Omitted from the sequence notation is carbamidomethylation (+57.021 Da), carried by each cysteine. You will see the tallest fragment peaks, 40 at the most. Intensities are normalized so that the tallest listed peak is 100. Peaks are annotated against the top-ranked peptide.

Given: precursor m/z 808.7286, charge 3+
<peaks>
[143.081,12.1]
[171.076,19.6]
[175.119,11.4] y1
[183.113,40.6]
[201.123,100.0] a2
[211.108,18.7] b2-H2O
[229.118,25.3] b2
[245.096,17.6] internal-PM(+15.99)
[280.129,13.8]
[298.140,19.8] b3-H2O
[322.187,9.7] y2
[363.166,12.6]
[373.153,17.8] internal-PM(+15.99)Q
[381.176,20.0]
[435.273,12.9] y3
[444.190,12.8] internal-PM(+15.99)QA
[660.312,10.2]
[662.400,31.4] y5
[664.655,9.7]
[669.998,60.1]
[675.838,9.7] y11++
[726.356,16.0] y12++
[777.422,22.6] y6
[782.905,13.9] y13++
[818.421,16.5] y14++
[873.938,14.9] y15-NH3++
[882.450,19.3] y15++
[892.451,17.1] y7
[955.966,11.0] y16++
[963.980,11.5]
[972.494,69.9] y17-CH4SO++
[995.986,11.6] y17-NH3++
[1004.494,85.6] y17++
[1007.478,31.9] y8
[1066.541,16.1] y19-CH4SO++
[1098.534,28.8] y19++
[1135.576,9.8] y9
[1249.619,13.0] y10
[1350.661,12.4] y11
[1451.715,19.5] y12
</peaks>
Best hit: EVSTPM(+15.99)QALTTNKDDDNILFR [0.99]
Calculated mass: 2423.1639 Da
Intensity explained: 77%
Order taken from the database: E1-V2, S3-T4, N17-I18

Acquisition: Biological source: Homo sapiens. Peptide fragmentation: HCD.